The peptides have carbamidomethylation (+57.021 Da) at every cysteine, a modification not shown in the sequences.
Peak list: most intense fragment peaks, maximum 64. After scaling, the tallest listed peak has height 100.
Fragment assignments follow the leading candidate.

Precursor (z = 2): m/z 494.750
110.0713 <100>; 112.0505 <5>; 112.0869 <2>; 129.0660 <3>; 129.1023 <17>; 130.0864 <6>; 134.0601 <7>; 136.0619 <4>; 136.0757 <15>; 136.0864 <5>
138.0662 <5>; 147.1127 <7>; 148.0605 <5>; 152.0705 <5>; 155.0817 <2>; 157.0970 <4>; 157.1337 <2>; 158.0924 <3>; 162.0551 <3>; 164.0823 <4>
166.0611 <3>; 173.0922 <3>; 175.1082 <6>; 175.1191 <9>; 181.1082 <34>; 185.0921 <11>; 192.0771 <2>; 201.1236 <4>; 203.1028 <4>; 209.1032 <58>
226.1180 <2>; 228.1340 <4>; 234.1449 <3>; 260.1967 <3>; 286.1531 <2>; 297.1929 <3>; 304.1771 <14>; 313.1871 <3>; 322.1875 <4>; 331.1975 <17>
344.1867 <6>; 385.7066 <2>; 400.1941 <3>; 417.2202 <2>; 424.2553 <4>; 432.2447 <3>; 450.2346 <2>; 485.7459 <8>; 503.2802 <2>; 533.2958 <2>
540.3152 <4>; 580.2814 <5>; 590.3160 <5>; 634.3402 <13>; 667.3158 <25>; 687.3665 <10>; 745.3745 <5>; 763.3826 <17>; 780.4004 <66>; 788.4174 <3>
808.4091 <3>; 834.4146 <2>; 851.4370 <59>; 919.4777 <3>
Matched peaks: {"y1 +R": 175.1191, "y3 +NQ": 417.2202, "y4 +Y": 580.2814, "y5 +S": 667.3158, "y6 +L": 780.4004, "y7 +A": 851.4370, "b2 +HA": 209.1032, "b3 +L": 322.1875, "y1-NH3": 158.0924, "y2-NH3": 286.1531, "y3-NH3": 400.1941, "y7-NH3": 834.4146, "b3-H2O": 304.1771, "a2": 181.1082, "precursor-H2O^2+": 485.7459, "LS internal": 201.1236, "imm. H": 110.0713, "imm. R-NH3": 112.0869, "imm. Y": 136.0757}
Ranked matches:
1. HALSYNQR | almost certain, 99%
Chemical formula: C42H65N15O13
Monoisotopic mass: 987.4886 Da
Matched intensity: 65%
Cleavages seen: 6 of 7
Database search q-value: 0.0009
From protein: Structural maintenance of chromosomes protein 6 (SMC6, Q96SB8)
Position in protein: 457-464
Order not shown by the fragments: N6-Q7

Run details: This sample is of Homo sapiens origin. Recorded for this sample: material: B cell receptor immunoglobulin (gel band); isotype: IgM. Proteins were proteolysed with trypsin. Note that the instrument was Orbitrap Exploris 480.